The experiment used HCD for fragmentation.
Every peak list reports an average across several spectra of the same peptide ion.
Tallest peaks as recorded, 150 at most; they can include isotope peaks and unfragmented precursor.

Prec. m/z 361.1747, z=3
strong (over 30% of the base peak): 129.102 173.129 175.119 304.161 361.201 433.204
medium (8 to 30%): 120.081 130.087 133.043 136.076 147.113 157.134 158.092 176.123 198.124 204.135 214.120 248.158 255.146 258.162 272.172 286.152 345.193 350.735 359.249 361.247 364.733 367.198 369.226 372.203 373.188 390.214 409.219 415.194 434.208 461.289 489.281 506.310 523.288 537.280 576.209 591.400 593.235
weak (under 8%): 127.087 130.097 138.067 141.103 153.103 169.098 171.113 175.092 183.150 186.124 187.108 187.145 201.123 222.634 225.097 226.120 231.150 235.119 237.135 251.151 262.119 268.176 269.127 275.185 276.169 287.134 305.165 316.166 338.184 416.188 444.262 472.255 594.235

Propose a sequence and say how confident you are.
KFNVC(+57.02)EER (confidence 99%)

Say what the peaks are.
F immonium = 120.081, C(cam) immonium = 133.043, y1-NH3+ = 158.092, y1+ = 175.119, y1+ isotope = 176.123, internal NV-CO = 186.124, internal NV = 214.120, b2-H2O+ = 258.162, internal FN = 262.119, b2+ = 276.169, y2-H2O+ = 286.152, y2-NH3+ = 287.134, y2+ = 304.161, y2+ isotope = 305.165, b3-H2O+ = 372.203, b3-NH3+ = 373.188, b3+ = 390.214, y3-H2O+ = 415.194, y3+ = 433.204, y3+ isotope = 434.208, a4+ = 461.289, b4-NH3+ = 472.255, b4+ = 489.281, y4-NH3+ = 576.209, y4+ = 593.235, y4+ isotope = 594.235

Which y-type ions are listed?
y1, y2, y3 and y4.

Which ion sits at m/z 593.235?
The peak at m/z 593.235 comes from y4+, that is, the last 4 residues (CEER), charge 1+.

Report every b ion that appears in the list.
b2, b3 and b4.